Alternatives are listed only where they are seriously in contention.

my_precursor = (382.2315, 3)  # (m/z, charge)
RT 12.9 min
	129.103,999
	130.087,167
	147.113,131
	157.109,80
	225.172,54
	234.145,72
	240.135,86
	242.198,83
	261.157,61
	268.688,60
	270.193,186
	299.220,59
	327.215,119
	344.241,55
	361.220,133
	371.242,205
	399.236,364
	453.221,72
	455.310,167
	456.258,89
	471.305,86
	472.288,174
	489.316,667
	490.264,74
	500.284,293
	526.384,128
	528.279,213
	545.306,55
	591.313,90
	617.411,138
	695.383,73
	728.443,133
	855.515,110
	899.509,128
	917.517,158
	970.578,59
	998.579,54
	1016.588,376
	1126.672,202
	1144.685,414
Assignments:
  147.11 y1
  489.32 y4
  617.41 y5
  270.19 b2
  399.24 b3
  528.28 b4
  899.51 b7
  998.58 b8
  129.10 y1-H2O
  130.09 y1-NH3
  471.31 y4-H2O
  472.29 y4-NH3
  728.44 y6-H2O
  970.58 y8-H2O
  242.20 a2
  371.24 a3
  500.28 a4
  1144.69 precursor
First choice: RLEEKSRVK
Probability correct: 0.99
PTMs: none | Elemental formula: C48H89N17O15 | Monoisotopic mass: 1143.6724 Da | Intensity explained: 65% | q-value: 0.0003 | Protein: Receptor-type tyrosine-protein phosphatase F (PTPRF, P10586) | Order not fixed by the main ion series: R1-L2, S6-R7

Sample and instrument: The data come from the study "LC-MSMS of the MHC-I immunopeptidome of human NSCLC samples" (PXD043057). The analysed material came from Homo sapiens. Sample conditions: material: lung tumor tissue; clinical group: non-small cell lung carcinoma; extract: MHC class I immunoprecipitation (W6/32), eluted peptides. No protease digestion was performed before the peptides were measured. Measured on orbitrap.